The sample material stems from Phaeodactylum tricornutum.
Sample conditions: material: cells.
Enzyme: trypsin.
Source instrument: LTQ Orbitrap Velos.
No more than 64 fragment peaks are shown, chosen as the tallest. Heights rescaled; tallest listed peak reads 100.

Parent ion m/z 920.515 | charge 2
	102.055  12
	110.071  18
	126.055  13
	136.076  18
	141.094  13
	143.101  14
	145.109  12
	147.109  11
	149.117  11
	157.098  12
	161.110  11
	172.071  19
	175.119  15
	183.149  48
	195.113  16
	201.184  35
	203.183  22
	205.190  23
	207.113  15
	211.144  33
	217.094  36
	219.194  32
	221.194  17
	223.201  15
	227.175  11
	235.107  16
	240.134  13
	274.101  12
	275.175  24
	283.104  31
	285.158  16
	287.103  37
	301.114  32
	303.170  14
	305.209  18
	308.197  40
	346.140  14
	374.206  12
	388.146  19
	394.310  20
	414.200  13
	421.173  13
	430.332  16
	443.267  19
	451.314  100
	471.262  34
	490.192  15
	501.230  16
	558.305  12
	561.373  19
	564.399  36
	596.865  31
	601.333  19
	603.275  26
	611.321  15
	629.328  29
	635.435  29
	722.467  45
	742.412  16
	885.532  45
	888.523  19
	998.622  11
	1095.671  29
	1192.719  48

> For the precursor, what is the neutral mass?
By the relation M = (m/z − 1.00728) × 2, M is 1839.015 Da.

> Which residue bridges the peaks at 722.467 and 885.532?
Gap: 163.065 | Match: tyrosine (Y) | Residue mass: 163.063

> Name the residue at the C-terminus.
Lysine (K)

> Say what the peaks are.
451.314 [y1], 564.399 [y2], 635.435 [y3], 722.467 [y4], 885.532 [y5], 998.622 [y6], 1095.671 [y7], 1192.719 [y8], 596.865 [y8(2+)], 235.107 [b2], 421.173 [b4], 217.094 [b2-H2O], 346.140 [b3-H2O], 207.113 [a2], 274.101 [internal SEG], 283.104 [internal EGN-H2O], 301.114 [internal EGN], 308.197 [internal LPP], 374.206 [internal PIY], 388.146 [internal SEGN], 414.200 [internal EGNL], 471.262 [internal PPIY], 629.328 [internal PPIYSA], 102.055 [immonium E], 136.076 [immonium Y], 305.209 [tag ion]

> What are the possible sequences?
{"FSEGNLPPIYSAIK(itraq8)": "99%"}

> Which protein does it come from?
ATP synthase subunit beta, chloroplastic (atpB, A0T0D2), residues 23 to 36.

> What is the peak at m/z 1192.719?
The ion y8 accounts for m/z 1192.719: the last 8 residues (PPIYSAIK), charge 1+.